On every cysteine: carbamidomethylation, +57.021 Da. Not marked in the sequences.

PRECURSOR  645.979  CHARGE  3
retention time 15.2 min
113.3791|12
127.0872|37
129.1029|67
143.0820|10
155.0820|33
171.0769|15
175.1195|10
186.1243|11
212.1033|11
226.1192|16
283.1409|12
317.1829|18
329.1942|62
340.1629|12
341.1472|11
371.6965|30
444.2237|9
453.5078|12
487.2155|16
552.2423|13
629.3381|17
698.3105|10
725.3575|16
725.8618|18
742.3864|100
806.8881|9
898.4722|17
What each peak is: 127.0872 [int. PG-CO]; 155.0820 [int. PG]; 171.0769 [b4-NH3²⁺]; 175.1195 [y1]; 186.1243 [int. KG]; 212.1033 [int. PGG]; 226.1192 [int. PGA]; 283.1409 [b3-H2O]; 329.1942 [y3]; 340.1629 [b4-H2O]; 341.1472 [b4-NH3]; 371.6965 [y7²⁺]; 444.2237 [y4]; 487.2155 [b5]; 629.3381 [y6]; 698.3105 [b8]; 725.3575 [y16²⁺]; 725.8618 [y16²⁺+i]; 742.3864 [y7]; 898.4722 [y9]
ID: GDKGEPGGPGADGVP[Oxidation]GKDGPR
Chance of being right: 40%
Precursor neutral mass: 1934.915 Da

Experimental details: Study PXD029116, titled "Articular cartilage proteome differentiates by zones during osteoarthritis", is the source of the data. Material from Homo sapiens was analysed. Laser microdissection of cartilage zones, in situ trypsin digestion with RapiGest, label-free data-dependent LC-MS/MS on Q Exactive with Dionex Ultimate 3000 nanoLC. Recorded for this sample: material: articular cartilage; extract: superficial zone. The protein sample was treated with trypsin for digestion. Measurements were performed with Q Exactive as the instrument.